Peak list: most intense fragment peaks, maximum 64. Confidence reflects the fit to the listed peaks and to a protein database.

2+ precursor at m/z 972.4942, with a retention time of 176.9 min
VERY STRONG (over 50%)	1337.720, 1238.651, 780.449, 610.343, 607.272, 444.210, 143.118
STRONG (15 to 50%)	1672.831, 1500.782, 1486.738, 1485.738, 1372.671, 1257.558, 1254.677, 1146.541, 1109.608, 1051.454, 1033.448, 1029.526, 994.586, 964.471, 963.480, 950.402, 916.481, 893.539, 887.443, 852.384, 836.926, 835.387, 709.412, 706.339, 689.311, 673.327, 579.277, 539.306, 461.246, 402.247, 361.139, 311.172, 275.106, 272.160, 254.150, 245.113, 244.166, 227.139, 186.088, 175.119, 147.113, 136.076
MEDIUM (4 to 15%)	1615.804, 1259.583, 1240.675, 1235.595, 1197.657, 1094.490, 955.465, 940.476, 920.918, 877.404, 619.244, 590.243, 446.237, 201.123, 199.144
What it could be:
* (+57.02)-LTGDYVEDTIAVAHNLR: 80%
* anything else: 20%
Ion assignments: {"y1": 175.12, "y3": 402.25, "y4": 539.31, "y5": 610.34, "y6": 709.41, "y7": 780.45, "y8": 893.54, "y9": 994.59, "y10": 1109.61, "y11": 1238.65, "y12": 1337.72, "y13": 1500.78, "y14": 1615.80, "y15": 1672.83, "y15^2": 836.93, "y16^2": 887.44, "b2": 272.16, "b4": 444.21, "b5": 607.27, "b6": 706.34, "b7": 835.39, "b8": 950.40, "b9": 1051.45, "b2-H2O": 254.15, "b3-H2O": 311.17, "b9-H2O": 1033.45, "b10-H2O": 1146.54, "a1": 143.12, "a2": 244.17, "a5": 579.28, "precursor-H2O^2": 963.48, "Y immonium": 136.08}

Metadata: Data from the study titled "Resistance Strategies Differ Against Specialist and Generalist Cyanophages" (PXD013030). Conditions of this sample: organism: Synechococcus; treatment: cyanophage infection. Proteolysis was carried out with trypsin. The mass spectrometer used was Q Exactive, with HCD as the fragmentation method.